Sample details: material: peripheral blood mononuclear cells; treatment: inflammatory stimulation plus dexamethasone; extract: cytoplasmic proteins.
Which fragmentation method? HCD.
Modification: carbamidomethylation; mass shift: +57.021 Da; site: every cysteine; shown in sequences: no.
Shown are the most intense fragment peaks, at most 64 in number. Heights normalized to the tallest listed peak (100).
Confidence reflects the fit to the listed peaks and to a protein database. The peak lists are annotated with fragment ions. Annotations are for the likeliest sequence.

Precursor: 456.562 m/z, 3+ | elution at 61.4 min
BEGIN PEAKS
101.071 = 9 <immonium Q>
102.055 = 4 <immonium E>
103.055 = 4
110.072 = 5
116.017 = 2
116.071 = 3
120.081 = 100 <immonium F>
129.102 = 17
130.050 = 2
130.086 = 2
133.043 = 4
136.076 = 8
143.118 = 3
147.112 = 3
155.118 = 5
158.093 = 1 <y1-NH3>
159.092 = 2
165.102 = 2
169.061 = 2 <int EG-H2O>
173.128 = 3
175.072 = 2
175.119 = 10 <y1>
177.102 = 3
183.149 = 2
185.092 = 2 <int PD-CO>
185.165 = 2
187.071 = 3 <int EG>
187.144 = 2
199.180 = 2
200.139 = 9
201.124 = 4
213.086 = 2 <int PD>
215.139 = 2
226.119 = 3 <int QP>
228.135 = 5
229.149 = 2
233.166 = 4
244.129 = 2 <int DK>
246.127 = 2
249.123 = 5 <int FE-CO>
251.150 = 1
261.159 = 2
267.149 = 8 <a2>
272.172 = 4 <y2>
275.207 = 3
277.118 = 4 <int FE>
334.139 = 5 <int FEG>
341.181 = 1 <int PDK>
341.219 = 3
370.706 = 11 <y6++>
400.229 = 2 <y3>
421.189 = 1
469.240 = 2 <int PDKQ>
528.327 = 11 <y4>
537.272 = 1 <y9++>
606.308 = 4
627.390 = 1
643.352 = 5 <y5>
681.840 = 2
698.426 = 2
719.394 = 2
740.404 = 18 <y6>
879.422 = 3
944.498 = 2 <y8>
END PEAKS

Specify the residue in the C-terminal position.
Arginine, i.e. R.

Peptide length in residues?
A total of 11 residues.

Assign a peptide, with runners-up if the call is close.
FFEGFPDKQPR (0.99)

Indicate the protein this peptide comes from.
Protein S100-A4 (S100A4, P26447), residues 89 to 99.

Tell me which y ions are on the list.
y1, y2, y3, y4, y5, y6, y8 and y9.